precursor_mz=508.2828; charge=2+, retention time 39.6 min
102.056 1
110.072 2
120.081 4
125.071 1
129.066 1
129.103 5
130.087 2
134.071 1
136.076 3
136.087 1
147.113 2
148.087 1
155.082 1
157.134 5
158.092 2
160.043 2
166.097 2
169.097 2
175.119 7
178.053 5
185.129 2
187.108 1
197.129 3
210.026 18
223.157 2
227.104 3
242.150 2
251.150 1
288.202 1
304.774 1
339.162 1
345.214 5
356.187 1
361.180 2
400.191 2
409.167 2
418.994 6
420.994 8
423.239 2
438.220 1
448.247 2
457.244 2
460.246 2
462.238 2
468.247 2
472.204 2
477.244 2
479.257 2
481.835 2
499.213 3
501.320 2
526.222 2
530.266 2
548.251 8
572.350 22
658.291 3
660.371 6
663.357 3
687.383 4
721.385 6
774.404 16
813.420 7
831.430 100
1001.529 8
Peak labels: 175.119: y1 +R, 288.202: y2 +I, 501.320: y4 +NV, 572.350: y5 +A, 687.383: y6 +D, 774.404: y7 +S, 831.430: y8 +G, 185.129: b2 +AL, 242.150: b3 +G, 158.092: y1-NH3, 813.420: y8-H2O, 157.134: a2
Match: ALGSDANVIR
Est. probability: 0.90
Elemental formula: C42H74N14O15
Calculated mass: 1014.5458 Da
Precursor error: +5.2 ppm
Share of listed intensity explained: 52%
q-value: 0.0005
Taxon: Chlamydomonas reinhardtii
Observed mass: 1014.551 Da

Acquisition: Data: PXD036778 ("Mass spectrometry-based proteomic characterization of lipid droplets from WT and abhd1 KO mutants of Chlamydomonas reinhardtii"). The sample material stems from Chlamydomonas reinhardtii. Peptides were produced with trypsin as the protease. The spectra were recorded on Q Exactive HF.